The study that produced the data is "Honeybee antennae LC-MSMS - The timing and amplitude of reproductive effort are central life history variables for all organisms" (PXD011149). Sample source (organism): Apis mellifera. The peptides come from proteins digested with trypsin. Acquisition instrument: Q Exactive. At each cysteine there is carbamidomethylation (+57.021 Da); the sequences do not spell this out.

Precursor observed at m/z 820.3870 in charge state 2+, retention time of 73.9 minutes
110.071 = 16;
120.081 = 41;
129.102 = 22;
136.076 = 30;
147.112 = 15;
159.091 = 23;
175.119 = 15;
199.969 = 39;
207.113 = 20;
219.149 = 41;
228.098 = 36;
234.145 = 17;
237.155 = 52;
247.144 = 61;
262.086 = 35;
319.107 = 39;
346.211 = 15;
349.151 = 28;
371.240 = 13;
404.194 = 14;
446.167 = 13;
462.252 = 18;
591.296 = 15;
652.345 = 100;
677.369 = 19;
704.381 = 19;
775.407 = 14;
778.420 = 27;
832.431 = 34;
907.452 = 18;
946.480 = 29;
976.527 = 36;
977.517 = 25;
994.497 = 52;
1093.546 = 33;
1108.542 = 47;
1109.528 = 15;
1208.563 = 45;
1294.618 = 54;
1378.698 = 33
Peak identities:
147.112: y1 +K
234.145: y2 +S
462.252: y4 +DL
591.296: y5 +E
704.381: y6 +L
775.407: y7 +A
832.431: y8 +G
946.480: y9 +N
1093.546: y10 +F
1208.563: y11 +D
1378.698: y13 +GL
262.086: b2 +TC
319.107: b3 +G
129.102: y1-H2O
446.167: int. CGLD
120.081: imm F
Match: TCGLDFNGALEDLSK
P(correct): 0.99
Modified residues: only the fixed ones | Mass error: +2.1 ppm | Intensity explained: 35% | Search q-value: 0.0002 | Protein match: Aspartate aminotransferase (412675, A0A7M7R6C8) | Protein positions: 185-199 | Protein's organism: Apis mellifera | Observed mass: 1638.759 Da | Stretches of unproven order: T1-C2, D12-L13